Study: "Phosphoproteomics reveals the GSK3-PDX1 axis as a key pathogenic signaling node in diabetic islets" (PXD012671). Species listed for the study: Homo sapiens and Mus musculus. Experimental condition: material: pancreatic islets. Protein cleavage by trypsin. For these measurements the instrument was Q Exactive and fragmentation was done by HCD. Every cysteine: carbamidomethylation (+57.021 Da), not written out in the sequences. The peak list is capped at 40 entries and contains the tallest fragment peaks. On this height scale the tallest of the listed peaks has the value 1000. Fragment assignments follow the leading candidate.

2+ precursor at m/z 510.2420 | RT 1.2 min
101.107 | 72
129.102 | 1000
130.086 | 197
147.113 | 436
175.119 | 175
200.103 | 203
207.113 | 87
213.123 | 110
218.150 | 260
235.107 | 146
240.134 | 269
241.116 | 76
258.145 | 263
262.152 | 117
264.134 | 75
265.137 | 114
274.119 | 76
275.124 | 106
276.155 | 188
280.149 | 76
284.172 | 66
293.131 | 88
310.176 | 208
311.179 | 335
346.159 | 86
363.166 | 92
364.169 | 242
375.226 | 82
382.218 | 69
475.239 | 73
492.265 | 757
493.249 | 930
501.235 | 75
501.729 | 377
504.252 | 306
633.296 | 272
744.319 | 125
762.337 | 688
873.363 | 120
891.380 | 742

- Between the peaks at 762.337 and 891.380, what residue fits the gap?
  The gap amounts to 129.043; the matching residue is glutamate (E) at residue mass 129.043.

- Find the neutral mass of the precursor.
  From (m/z − 1.00728) × 2 we get 1018.469 Da.

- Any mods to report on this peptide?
  No modifications to list.

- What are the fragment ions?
  101.11 a1, 175.12 y1, 240.13 b2-H2O, 241.12 b2-NH3, 258.15 b2, 501.24 prec-H2O^2+, 501.73 prec-NH3^2+, 504.25 y5, 633.30 y6, 744.32 y7-H2O, 762.34 y7, 873.36 y8-H2O, 891.38 y8

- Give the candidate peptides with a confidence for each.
  KEEEGSANR, 0.99

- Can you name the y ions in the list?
  y1, y5, y6, y7 and y8.